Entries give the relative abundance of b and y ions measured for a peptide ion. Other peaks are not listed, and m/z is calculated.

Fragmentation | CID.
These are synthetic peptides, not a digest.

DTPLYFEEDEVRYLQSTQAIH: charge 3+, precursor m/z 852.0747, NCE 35
427.219 1 b4
569.304 2 y5
590.282 2 b5
608.825 3 y10^2
656.336 4 y6
658.359 2 y11^2
737.350 2 b6
747.841 3 b12^2
780.394 100 y13^2
784.395 7 y7
829.373 5 b13^2
885.915 7 b14^2
897.479 1 y8
909.437 6 y15^2
949.944 2 b15^2
982.971 21 y16^2
993.460 3 b16^2
1043.984 1 b17^2
1060.542 2 y9
1064.503 17 y17^2
1108.013 4 b18^2
1121.045 3 y18^2
1143.532 2 b19^2
1169.571 15 y19^2
1200.074 6 b20^2

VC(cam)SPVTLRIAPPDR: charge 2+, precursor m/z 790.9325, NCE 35
260.106 4 b2
290.146 2 y2
347.138 3 b3
387.199 4 y3
412.741 1 y7^2
444.191 2 b4
469.283 4 y8^2
484.251 40 y4
519.806 4 y9^2
543.260 2 b5
549.310 1 b10^2
555.289 21 y5
569.341 1 y10^2
597.837 2 b11^2
617.867 22 y11^2
644.307 6 b6
646.363 1 b12^2
661.383 14 y12^2
668.373 18 y6
703.877 1 b13^2
741.398 8 y13^2
757.391 3 b7
824.474 1 y7
913.492 14 b8
937.558 1 y8
1026.576 8 b9
1097.614 59 b10
1194.666 4 b11
1321.759 4 y12
1406.746 100 b13

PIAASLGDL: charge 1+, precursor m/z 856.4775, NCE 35
282.181 9 b3
353.218 17 b4
417.234 4 y4
440.250 17 b5
504.266 19 y5
553.334 17 b6
575.304 17 y6
610.356 11 b7
646.341 13 y7
725.383 100 b8